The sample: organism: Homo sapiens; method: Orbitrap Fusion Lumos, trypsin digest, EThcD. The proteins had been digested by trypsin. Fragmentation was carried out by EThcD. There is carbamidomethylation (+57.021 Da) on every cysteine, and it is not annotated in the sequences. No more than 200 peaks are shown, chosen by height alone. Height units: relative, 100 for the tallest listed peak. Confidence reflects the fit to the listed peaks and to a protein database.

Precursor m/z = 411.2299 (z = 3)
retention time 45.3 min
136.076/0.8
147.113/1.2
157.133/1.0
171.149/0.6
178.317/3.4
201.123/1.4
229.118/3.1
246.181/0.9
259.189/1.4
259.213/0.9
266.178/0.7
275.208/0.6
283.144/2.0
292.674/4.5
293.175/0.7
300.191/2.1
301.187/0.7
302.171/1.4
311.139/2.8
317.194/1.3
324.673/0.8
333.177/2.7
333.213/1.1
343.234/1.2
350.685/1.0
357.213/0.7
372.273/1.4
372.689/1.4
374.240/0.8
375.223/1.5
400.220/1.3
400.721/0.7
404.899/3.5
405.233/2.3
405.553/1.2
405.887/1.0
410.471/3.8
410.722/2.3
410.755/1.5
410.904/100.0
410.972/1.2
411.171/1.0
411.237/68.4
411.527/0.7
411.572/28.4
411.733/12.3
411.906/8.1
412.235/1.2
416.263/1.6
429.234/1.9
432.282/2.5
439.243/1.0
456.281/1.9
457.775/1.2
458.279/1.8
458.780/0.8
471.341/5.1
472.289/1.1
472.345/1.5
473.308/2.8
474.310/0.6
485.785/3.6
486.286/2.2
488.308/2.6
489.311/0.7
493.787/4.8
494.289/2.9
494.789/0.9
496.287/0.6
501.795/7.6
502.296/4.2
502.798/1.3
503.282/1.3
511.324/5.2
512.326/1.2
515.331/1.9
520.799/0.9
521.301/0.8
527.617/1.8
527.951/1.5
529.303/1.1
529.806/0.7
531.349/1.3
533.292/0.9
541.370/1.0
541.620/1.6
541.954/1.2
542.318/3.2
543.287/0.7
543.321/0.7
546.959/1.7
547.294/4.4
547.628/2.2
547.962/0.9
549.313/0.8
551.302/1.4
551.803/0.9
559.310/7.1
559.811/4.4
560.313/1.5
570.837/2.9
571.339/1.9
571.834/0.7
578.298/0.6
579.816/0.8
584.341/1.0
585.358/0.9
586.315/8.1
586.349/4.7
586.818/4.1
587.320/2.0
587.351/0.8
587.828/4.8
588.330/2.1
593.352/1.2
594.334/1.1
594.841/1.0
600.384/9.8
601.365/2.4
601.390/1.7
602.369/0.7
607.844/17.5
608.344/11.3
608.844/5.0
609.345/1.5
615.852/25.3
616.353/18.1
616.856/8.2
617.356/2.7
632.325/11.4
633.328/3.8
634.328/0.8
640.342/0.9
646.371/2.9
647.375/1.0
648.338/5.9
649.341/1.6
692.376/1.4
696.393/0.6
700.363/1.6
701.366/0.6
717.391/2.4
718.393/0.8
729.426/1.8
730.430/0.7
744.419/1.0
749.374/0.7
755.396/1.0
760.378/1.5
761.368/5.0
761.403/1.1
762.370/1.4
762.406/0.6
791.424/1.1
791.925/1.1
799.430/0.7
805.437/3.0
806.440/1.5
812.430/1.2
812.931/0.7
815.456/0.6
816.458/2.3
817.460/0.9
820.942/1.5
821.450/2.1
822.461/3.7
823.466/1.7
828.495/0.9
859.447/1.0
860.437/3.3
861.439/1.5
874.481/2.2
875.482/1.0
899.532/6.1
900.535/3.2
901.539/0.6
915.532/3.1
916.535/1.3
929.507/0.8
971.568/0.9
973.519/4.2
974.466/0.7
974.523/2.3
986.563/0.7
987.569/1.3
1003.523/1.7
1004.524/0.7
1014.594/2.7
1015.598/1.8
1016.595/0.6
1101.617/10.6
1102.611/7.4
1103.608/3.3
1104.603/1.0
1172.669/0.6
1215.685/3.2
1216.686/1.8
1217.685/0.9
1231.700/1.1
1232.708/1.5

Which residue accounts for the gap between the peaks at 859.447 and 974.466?
The two peaks differ by 115.019; this matches aspartate (D), residue mass 115.027.

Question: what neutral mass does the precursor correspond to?
1230.668 Da; that is (m/z − 1.00728) times 3.

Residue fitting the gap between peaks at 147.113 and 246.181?
The two peaks differ by 99.068; this matches valine (V), residue mass 99.068.

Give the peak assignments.
147.113 (y1); 246.181 (y2); 259.213 (c2); 292.674 (b5^2); 293.175 (b5^2 iso1); 301.187 (c5^2); 324.673 (y5^2); 357.213 (b3); 372.689 (b6^2); 374.240 (c3); 375.223 (y3); 405.553 (parent-NH3^3); 405.887 (parent-NH3^3 iso1); 429.234 (b7^2); 456.281 (b4); 472.289 (z4); 473.308 (c4); 474.310 (c4 iso1); 488.308 (y4); 489.311 (y4 iso1); 543.287 (b9^2); 584.341 (b5); 632.325 (z5); 633.328 (z5+H); 634.328 (z5+H iso1); 648.338 (y5); 649.341 (y5 iso1); 760.378 (z6); 761.403 (c6); 762.406 (c6 iso1); 859.447 (z7); 874.481 (c7); 875.482 (c7 iso1); 974.466 (z8); 1003.523 (c8); 1004.524 (c8 iso1)

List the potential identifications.
KIDVQCLEVK, 99%

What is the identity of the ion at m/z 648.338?
m/z 648.338 is identified as y5, representing the last 5 residues (CLEVK), charge 1+.

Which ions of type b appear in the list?
b3, b4, b5, b6, b7 and b9.

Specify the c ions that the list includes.
c2, c3, c4, c5, c6, c7 and c8.

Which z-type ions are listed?
z4, z5, z6, z7 and z8.